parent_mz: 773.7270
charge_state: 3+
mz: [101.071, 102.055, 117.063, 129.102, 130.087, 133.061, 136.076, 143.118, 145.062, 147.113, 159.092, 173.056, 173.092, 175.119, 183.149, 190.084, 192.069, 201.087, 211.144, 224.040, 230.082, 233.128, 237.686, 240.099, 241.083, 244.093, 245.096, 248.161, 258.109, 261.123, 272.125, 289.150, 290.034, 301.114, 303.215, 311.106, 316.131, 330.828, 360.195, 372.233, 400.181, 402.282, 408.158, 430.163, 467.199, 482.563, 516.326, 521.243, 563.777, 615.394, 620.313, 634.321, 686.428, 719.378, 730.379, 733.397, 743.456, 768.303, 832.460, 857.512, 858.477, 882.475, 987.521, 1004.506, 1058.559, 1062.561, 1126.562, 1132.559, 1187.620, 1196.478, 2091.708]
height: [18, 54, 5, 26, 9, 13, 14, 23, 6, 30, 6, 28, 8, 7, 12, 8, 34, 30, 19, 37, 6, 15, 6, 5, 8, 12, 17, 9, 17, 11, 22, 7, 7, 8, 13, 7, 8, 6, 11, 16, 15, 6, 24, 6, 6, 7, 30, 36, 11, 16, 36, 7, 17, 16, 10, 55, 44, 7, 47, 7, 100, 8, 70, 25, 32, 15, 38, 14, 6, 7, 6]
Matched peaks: 147.113 is y_1 +K; 303.215 is y_2 +R; 402.282 is y_3 +V; 516.326 is y_4 +N; 615.394 is y_5 +V; 686.428 is y_6 +A; 743.456 is y_7 +G; 372.233 is y_7 2+; 858.477 is y_8 +N[Deamidated]; 987.521 is y_9 +E; 1058.559 is y_10 +A; 211.144 is b_2 +IP; 521.243 is b_4 +YM[Oxidation]; 634.321 is b_5 +L; 733.397 is b_6 +V; 832.460 is b_7 +V; 1004.506 is b_9 +GD; 1132.559 is b_10 +Q; 129.102 is y_1-H2O; 130.087 is y_1-NH3; 183.149 is a_2; 145.062 is int. GD-CO; 173.056 is int. GD; 173.092 is int. EA-CO; 201.087 is int. EA; 233.128 is int. PY-CO; 240.099 is int. QE-H2O; 244.093 is int. DQ; 258.109 is int. QE; 261.123 is int. PY; 272.125 is int. VGD; 301.114 is int. GDQ; 311.106 is int. YM[Oxidation]; 360.195 is int. M[Oxidation]LV; 400.181 is int. VGDQ; 408.158 is int. PYM[Oxidation]; 620.313 is int. PYM[Oxidation]LV; 719.378 is int. PYM[Oxidation]LVV; 101.071 is imm Q; 102.055 is imm E; 136.076 is imm Y
Putative IDs:
1. IPYM[Oxidation]LVVGDQEAEN[Deamidated]GAVNVRK | almost certain, 99%
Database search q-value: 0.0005
Organism: Bacillus subtilis
Order not fixed by the main ion series: I1-P2, Y3-M4, G8-D9

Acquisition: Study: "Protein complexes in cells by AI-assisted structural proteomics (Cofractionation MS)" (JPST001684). Sample: Bacillus subtilis subsp. subtilis str. 168. Experimental condition: strain: 168. The protease here was trypsin. These spectra were measured on Q Exactive.